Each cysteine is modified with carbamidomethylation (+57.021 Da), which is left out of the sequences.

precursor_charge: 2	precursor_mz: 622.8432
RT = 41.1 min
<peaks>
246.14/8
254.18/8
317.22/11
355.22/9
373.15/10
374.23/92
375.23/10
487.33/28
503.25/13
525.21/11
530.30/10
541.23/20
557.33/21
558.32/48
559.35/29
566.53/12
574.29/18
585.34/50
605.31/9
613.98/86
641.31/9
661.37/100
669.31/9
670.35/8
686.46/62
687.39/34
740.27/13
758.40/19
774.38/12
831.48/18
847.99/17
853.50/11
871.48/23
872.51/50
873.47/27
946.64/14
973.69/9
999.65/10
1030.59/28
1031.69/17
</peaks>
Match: LTGTWQAIGAAR [99%]
Error: +3.6 ppm
Explained intensity: 64%
Backbone bonds with an ion: 10 of 11
Order taken from the database: A11-R12
Assignments:
y2 246.14
b3-H2O 254.18
y3 317.22
b4-H2O 355.22
b4 373.15
y4 374.23
y4 isotope 375.23
y5 487.33
b5-H2O 541.23
y6 558.32
b5 559.35
y11++ 566.53
p-H2O++ 613.98
b6-H2O or y7-NH3 669.31
y7 686.46
b7 758.40
b8-H2O 853.50
b8 871.48
y8 872.51
y8 isotope 873.47
y9 973.69
b10 999.65
y10 1030.59
y10 isotope 1031.69

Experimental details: The sample derives from Cutibacterium granulosum DSM 20700. The proteins were cleaved with trypsin. Fragmentation: CID; instrument: Orbitrap Fusion Lumos. MS2 resolution: low (0.5 m/z tolerance).